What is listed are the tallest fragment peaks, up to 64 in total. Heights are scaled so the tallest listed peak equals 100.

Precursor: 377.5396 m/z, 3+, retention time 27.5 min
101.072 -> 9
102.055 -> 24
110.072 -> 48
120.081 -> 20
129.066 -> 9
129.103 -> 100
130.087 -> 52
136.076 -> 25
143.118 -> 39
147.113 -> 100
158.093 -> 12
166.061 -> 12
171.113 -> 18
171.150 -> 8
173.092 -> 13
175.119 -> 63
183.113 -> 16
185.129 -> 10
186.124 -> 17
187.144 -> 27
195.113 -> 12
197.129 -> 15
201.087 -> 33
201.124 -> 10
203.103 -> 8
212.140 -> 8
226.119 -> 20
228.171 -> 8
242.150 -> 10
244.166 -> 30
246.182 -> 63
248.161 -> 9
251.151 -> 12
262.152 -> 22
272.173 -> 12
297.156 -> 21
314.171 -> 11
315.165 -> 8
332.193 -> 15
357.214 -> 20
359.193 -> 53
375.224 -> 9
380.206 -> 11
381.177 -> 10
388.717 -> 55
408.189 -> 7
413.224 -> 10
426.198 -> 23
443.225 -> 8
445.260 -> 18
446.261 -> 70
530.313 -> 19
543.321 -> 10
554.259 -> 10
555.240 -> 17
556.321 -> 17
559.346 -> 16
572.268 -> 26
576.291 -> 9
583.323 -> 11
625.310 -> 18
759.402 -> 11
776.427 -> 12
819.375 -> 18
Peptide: KGEQELAEVK
Posterior probability: 99%
Molecular formula: C48H83N13O18 | Precursor mass error: -0.8 ppm | Intensity explained: 42% | Cleavages seen: 8 of 9 | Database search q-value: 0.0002 | Species: Homo sapiens
Peak annotations: 147.113 -> y1 | 246.182 -> y2 | 375.224 -> y3 | 446.261 -> y4 | 559.346 -> y5 | 186.124 -> b2 | 315.165 -> b3 | 443.225 -> b4 | 572.268 -> b5 | 129.103 -> y1-H2O | 130.087 -> y1-NH3 | 228.171 -> y2-H2O | 357.214 -> y3-H2O | 297.156 -> b3-H2O | 426.198 -> b4-NH3 | 554.259 -> b5-H2O | 555.240 -> b5-NH3 | 314.171 -> ELA internal | 101.072 -> Imm-Q | 102.055 -> Imm-E

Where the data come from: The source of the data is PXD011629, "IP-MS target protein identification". Enzyme: trypsin. The fragmentation method was HCD.